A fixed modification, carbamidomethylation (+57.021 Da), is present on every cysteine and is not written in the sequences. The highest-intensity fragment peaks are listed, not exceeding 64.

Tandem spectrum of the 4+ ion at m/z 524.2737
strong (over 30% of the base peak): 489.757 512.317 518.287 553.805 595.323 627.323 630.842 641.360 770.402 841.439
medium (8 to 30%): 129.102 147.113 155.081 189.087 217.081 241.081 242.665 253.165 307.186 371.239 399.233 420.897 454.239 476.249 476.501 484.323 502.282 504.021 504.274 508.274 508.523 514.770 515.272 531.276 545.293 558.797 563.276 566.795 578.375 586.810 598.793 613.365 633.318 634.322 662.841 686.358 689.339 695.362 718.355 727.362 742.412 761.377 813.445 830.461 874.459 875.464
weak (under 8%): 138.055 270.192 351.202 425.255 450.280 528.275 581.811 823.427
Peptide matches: {"IRELEEAM(+15.99)AGERDKFRK": "99%"}
PTMs: oxidation on M8; Calculated monoisotopic mass: 2093.0688 Da; Precursor error: -1.5 ppm; Intensity explained: 64%; Cleavages seen: 12 of 16; Protein match: Lamin-B2 (LMNB2, Q03252); Order not shown by the fragments: I1-R2, G10-E11, R12-D13, F15-R16
Labelled peaks:
ion	m/z
y1	147.11
y3	450.28
y4	578.38
y6²⁺	425.26
y8²⁺	518.29
y9²⁺	553.81
y10²⁺	627.32
y11²⁺	662.84
y12²⁺	727.36
b2	270.19
b3	399.23
b4	512.32
b5	641.36
b6	770.40
b7	841.44
y1-H2O	129.10
y9-NH3²⁺	545.29
y10-CH4SO²⁺	595.32
y11-CH4SO²⁺	630.84
y12-CH4SO²⁺	695.36
y12-H2O²⁺	718.36
b2-NH3	253.17
b7-H2O	823.43
a3	371.24
a4	484.32
a5	613.37
a6	742.41
a7	813.45
p-CH4SO⁴⁺	508.27
internal-RELE	528.28
p-CH4SO⁴⁺ 13C	508.52

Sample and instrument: This sample is of Homo sapiens origin. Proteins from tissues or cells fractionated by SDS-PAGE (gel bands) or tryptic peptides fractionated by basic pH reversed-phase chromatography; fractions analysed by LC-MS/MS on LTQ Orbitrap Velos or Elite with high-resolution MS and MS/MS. Sample conditions: clinical group: histologically normal; time: fetal; material: testis; extract: basic reversed-phase peptide fractionation; method: basic reversed-phase fractionation, LTQ Orbitrap Elite; fraction: 03. Protease used: trypsin. Which fragmentation method? HCD.